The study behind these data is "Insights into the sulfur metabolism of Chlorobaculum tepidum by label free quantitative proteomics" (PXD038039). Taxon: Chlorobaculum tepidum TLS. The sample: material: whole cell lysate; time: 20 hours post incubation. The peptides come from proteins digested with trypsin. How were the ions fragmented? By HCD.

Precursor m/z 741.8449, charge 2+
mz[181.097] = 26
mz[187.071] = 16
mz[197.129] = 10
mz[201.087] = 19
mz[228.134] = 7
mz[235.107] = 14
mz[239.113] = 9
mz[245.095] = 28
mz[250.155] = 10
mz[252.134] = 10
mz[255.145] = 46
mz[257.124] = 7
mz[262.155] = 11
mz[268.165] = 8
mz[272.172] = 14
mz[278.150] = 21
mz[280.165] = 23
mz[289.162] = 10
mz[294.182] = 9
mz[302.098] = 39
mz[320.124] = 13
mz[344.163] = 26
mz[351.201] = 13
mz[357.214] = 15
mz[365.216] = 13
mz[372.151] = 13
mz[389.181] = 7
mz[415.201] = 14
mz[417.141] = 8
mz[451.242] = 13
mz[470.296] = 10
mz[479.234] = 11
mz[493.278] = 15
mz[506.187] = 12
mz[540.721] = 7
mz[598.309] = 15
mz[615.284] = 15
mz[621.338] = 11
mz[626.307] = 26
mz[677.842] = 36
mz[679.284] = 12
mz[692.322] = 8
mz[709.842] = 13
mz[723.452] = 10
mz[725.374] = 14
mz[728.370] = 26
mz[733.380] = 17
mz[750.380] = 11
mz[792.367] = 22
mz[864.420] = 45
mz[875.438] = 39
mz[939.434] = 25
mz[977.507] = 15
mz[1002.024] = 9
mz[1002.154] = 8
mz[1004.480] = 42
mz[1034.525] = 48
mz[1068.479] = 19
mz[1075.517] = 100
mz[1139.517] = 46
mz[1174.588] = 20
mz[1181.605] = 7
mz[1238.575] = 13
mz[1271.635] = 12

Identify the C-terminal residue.
Lysine, i.e. K.

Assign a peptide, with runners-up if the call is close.
1. ADDFGINEQQAFK - 99%

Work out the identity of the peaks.
y2 (294.182), y3 (365.216), y4 (493.278), y5 (621.338), y6 (750.380), y7 (864.420), y8 (977.507), y9 (1034.525), y10 (1181.605), b2 (187.071), b3 (302.098), b5 (506.187)

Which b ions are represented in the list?
b2, b3 and b5.